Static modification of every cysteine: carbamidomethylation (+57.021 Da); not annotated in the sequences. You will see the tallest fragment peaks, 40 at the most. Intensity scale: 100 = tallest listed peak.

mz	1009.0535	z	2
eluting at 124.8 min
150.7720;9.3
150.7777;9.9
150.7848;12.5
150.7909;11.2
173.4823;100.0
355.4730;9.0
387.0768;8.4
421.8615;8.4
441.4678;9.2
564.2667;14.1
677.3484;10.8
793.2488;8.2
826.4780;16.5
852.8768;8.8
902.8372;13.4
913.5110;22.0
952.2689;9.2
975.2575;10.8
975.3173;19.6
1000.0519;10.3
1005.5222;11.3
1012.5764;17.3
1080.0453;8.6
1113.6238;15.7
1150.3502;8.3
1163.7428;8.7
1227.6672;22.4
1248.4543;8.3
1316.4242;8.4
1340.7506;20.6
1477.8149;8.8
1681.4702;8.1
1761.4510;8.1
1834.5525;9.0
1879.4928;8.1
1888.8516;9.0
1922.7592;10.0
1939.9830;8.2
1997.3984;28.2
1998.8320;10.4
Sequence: IDFTSILNTVSPIVENVR
Confidence in the match: 0.90
PTMs: none
Monoisotopic mass: 2016.0892 Da
Matched intensity: 29%
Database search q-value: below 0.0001
Species: Chlamydomonas reinhardtii
Neutral mass: 2016.092 Da
Explained peaks: 564.27: b5, 677.35: b6, 826.48: y7, 913.51: y8, 1000.05: precursor-H2O²⁺, 1005.52: b9, 1012.58: y9, 1113.62: y10, 1227.67: y11, 1340.75: y12

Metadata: The sample was sourced from Chlamydomonas reinhardtii. Conditions of this sample: material: soluble secretome of mating gametes; extract: SDS-PAGE gel slice, tryptic digest. Protein digestion was performed with trypsin. Which instrument and fragmentation? Orbitrap Fusion and HCD.